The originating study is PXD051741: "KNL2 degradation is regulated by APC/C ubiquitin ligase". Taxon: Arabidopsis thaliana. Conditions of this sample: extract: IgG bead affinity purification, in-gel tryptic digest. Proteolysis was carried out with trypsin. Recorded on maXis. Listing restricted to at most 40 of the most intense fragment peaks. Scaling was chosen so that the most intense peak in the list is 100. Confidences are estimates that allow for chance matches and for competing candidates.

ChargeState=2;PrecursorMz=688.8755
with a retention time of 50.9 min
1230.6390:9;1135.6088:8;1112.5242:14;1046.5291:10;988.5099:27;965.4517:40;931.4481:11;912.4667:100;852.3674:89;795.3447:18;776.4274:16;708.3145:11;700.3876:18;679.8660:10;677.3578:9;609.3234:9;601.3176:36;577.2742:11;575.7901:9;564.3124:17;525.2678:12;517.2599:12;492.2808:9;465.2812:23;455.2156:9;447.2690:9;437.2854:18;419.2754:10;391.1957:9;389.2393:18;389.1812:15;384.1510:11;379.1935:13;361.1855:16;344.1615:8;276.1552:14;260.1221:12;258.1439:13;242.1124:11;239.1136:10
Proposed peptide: LLTHPDVPDIEK 99%
From protein: 26S proteasome non-ATPase regulatory subunit 6 homolog (RPN7, Q93Y35); Organism: Arabidopsis thaliana; Neutral mass: 1375.736 Da; Specificity: one end was not made by the enzyme; Order taken from the database: P5-D6, P8-D9
Peaks accounted for:
912.4667 y8
601.3176 y5
988.5099 b9
465.2812 b4
700.3876 y6
389.2393 y3
437.2854 a4
776.4274 b7
276.1552 y2
258.1439 y2-H2O
525.2678 y9^2+
679.8660 prec-H2O^2+
239.1136 internal TH
575.7901 y10^2+
677.3578 b6
447.2690 b4-H2O
1230.6390 b11
455.2156 internal PDIE